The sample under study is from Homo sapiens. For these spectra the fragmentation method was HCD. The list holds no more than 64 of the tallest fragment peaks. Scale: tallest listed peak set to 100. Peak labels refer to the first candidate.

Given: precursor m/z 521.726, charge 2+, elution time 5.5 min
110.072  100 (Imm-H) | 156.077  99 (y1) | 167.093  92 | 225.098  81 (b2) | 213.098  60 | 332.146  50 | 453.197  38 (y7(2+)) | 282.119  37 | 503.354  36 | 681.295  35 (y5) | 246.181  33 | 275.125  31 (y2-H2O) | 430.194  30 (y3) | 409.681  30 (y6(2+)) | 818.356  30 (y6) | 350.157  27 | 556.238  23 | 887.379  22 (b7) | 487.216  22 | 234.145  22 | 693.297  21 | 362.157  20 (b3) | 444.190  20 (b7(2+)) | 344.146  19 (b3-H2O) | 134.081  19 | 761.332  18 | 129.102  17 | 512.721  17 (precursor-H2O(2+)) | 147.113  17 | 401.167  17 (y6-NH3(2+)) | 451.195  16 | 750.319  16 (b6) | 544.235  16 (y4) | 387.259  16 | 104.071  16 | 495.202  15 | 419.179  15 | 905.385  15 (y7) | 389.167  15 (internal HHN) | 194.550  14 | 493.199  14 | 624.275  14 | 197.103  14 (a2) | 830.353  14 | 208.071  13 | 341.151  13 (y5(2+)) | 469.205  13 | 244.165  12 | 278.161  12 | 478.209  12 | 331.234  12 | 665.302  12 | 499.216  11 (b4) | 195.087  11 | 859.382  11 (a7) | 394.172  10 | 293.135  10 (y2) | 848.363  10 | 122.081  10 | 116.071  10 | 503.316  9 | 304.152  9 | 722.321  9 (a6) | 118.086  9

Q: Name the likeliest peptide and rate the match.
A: HSHHNHHH
Match probability: 99%
Not ruled out: none

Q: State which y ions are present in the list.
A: y1, y2, y3, y4, y5, y6 and y7.

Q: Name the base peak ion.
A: The ion Imm-H accounts for m/z 110.072: the immonium ion of histidine.